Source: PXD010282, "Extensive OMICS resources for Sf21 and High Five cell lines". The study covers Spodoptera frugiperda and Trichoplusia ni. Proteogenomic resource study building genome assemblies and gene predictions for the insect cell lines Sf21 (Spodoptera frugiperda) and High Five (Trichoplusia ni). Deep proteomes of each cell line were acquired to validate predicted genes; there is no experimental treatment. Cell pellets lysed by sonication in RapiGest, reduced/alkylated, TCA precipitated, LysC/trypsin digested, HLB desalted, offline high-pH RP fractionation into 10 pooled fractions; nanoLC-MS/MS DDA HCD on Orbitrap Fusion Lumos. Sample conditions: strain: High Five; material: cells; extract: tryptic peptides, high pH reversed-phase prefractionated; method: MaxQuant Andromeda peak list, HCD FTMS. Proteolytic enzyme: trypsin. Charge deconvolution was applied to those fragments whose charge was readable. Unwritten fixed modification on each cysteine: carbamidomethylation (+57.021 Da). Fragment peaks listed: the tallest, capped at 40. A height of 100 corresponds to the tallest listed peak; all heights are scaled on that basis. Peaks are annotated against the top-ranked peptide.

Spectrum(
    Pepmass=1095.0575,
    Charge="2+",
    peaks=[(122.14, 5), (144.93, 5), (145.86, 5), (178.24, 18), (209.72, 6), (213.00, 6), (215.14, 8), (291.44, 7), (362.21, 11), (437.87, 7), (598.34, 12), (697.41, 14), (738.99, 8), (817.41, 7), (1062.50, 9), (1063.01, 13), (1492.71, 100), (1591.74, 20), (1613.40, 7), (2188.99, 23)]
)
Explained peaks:
1492.71 y13
215.14 b2
362.21 b3
598.34 b5
Possible identities:
* TLFVHVPAMDIYTPQETAR (60%)